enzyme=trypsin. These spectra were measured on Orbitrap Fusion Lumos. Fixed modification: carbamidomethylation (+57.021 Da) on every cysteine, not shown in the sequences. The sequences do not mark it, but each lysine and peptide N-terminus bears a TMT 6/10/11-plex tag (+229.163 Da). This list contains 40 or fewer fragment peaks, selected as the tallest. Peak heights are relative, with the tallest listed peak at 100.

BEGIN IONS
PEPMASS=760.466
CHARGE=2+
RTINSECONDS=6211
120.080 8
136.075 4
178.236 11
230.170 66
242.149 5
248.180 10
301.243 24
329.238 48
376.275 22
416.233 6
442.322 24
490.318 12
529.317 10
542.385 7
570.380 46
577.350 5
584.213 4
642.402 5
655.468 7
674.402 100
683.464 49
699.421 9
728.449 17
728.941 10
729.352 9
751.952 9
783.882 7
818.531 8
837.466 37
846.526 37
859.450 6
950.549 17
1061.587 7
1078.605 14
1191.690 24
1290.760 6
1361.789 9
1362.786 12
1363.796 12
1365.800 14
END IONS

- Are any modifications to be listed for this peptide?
  No, nothing to report.

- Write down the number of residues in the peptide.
  Length: 9 residues.

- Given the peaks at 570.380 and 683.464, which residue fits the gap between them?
  The gap amounts to 113.084; the matching residue is leucine or isoleucine (L/I) at residue mass 113.084.

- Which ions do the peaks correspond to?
  136.075 Y immonium; 230.170 intact tag; 242.149 int LQ; 301.243 a_1+; 329.238 b_1+; 376.275 y_1+; 442.322 b_2+; 490.318 y_2+; 542.385 a_3+; 570.380 b_3+; 577.350 y_3+; 655.468 a_4+; 674.402 y_4+; 683.464 b_4+; 751.952 precursor-NH3++; 818.531 a_5+; 837.466 y_5+; 846.526 b_5+; 950.549 y_6+; 1061.587 y_7-NH3+; 1078.605 y_7+; 1191.690 y_8+

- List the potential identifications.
  VLQLYPSNK
Est. probability: 0.99

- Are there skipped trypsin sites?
  None present.

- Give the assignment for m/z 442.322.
  It is b_2+ at m/z 442.322: the first 2 residues (VL), charge 1+.

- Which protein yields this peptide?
  peptidylprolyl isomerase (FKBP4, A0ABI7Z705), residues 379 to 387.

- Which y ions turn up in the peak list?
  y1, y2, y3, y4, y5, y6, y7 and y8.